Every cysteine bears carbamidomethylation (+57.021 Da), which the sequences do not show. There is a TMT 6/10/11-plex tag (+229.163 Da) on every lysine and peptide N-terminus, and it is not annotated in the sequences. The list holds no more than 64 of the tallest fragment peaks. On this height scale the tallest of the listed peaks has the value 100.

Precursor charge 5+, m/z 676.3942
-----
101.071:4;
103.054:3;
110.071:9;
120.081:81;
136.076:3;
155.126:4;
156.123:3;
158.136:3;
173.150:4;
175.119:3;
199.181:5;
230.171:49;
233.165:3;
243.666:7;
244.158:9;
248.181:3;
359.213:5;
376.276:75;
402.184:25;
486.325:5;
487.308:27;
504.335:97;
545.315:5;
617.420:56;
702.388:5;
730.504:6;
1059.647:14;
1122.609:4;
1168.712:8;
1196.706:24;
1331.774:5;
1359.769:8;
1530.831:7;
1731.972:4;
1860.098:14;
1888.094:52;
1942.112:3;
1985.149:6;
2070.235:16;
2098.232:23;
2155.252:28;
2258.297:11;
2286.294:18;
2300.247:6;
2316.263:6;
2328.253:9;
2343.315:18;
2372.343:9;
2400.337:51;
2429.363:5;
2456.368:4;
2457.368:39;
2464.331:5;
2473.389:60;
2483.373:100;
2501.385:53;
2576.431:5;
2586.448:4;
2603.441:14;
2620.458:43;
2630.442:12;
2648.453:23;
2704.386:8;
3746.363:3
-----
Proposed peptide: ETLEKHYGNKPIGMGGTFIIQK, almost certain, 99%
Molecular formula: C143[13C]16H257N33[15N]4O40S | Calculated mass: 3376.9352 Da | Precursor mass error: -0.2 ppm | Explained intensity: 85% | Bond coverage: 18 of 21 | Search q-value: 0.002 | Protein match: Ester hydrolase C11orf54 (C11orf54, Q9H0W9) | Organism: Homo sapiens | Neutral mass: 3376.935 Da | Order not fixed by the main ion series: T2-E4, G8-N9
Fragment matches: 101.07 (immonium Q); 110.07 (immonium H); 120.08 (immonium F); 136.08 (immonium Y); 230.17 (tag ion); 244.16 (y(2)-NH3++); 359.21 (b(1)); 376.28 (y(1)); 486.33 (y(2)-H2O); 487.31 (y(2)-NH3); 504.34 (y(2)); 617.42 (y(3)); 702.39 (b(4)); 730.50 (y(4)); 1059.65 (b(5)); 1168.71 (a(6)); 1196.71 (b(6)); 1331.77 (a(7)); 1359.77 (b(7)); 1530.83 (b(9)); 1860.10 (a(10)); 1888.09 (b(10)); 1985.15 (b(11)); 2070.24 (a(12)); 2098.23 (b(12)); 2155.25 (b(13)); 2258.30 (a(14)); 2286.29 (b(14)); 2343.32 (b(15)); 2372.34 (a(16)); 2400.34 (b(16)); 2473.39 (a(17)); 2483.37 (b(17)-H2O); 2501.39 (b(17)); 2620.46 (a(18)); 2630.44 (b(18)-H2O); 2648.45 (b(18))

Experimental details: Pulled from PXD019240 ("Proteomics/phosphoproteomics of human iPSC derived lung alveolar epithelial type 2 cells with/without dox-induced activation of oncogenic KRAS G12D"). Derived from Homo sapiens. Sample conditions: strain: iPSC line with NKX2-1 GFP and SFTPC tdTomato reporters; material: iPSC-derived alveolar epithelial type 2 cells; genotype: doxycycline-inducible KRAS G12D in AAVS1; extract: whole proteome; tmt mix: doxycycline vs vehicle. The proteins underwent trypsin digestion. Instrument used: Q Exactive HF-X. The software merged each recognised isotope cluster into one peak at charge 1.